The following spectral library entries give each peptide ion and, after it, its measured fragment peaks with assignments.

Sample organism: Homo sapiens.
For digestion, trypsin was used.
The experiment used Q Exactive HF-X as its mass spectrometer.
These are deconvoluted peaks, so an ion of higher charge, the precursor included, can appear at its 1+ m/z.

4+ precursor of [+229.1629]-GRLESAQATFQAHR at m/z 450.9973
1726.474 ... 2
1308.160 ... 2
1292.387 ... 2
1143.634 ... 21 b9+
1125.622 ... 21 b9-H2O+
1100.593 ... 2
1099.606 ... 9
1095.877 ... 2
1042.585 ... 34 b8+
1014.590 ... 25 a8+
971.548 ... 100 b7+
943.552 ... 40 a7+
890.381 ... 2
860.516 ... 29
843.488 ... 31 b6+
815.493 ... 15 a6+
767.764 ... 2
744.457 ... 10
723.863 ... 2
668.395 ... 3 b4-NH3+
658.342 ... 16 y5+
603.340 ... 2
558.376 ... 2
558.322 ... 9
555.112 ... 2
541.793 ... 2
540.339 ... 2
536.308 ... 3
513.281 ... 3 b8-NH3++
511.274 ... 26 y4+
501.536 ... 2
500.263 ... 2
494.247 ... 12 y4-NH3+
477.763 ... 2 b7-NH3++
430.261 ... 3
415.569 ... 2
405.306 ... 2
403.404 ... 2
386.729 ... 8 b5++
383.215 ... 30 y3+
366.188 ... 2 y3-NH3+
360.871 ... 2
343.213 ... 5 b4++
338.888 ... 2
312.178 ... 10 y2+
295.151 ... 5 y2-NH3+
276.135 ... 2 internal-FQ
252.146 ... 3
248.181 ... 27
247.628 ... 2 y4-NH3++
238.311 ... 2
230.171 ... 20 whole tag
221.128 ... 3
214.851 ... 11
214.842 ... 4
209.103 ... 5 internal-AH
192.111 ... 2 y3++
175.119 ... 30 y1+
158.092 ... 3 y1-NH3+
136.076 ... 5
120.081 ... 43 immonium F
112.087 ... 2 immonium R-NH3
110.071 ... 30 immonium H
101.071 ... 12 immonium Q
Certainty: secure, 99%

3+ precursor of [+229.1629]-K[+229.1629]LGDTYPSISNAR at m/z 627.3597
1880.061 ... 38 precursor+
1865.030 ... 4
1862.047 ... 4
1816.058 ... 100
1798.046 ... 2
1772.030 ... 4
1722.938 ... 23
1705.918 ... 4
1658.932 ... 45
1640.914 ... 2
1586.896 ... 4
1528.865 ... 8
1503.804 ... 3
1502.862 ... 3 b10-H2O+
1454.807 ... 3
1446.836 ... 3
1415.776 ... 7
1387.780 ... 2
1366.691 ... 3
1345.790 ... 16
1320.757 ... 5 b8+
1302.690 ... 10
1274.697 ... 2
1254.680 ... 43
1236.667 ... 3
1189.701 ... 2
1180.559 ... 2 y11+
1173.652 ... 3
1136.671 ... 10 b6+
1129.713 ... 2
1108.676 ... 10 a6+
1100.566 ... 6
1098.557 ... 4
1008.510 ... 6 y9+
1000.671 ... 2
973.607 ... 9 b5+
872.560 ... 25 b4+
821.971 ... 2
808.446 ... 2
800.573 ... 3
744.400 ... 13 y7+
695.355 ... 2
672.518 ... 2 a2+
647.346 ... 3 y6+
637.395 ... 2
617.359 ... 2 b7++
587.428 ... 3 b1+
559.433 ... 3 a1+
514.371 ... 3
473.332 ... 3
447.230 ... 2 y4+
433.296 ... 3
376.275 ... 7
287.197 ... 3
248.181 ... 11
230.170 ... 26 whole tag
213.437 ... 2
188.160 ... 3
185.092 ... 2
176.160 ... 2
175.119 ... 20 y1+
158.092 ... 3 y1-NH3+
136.076 ... 4 immonium Y
110.071 ... 7
Certainty: secure, 99%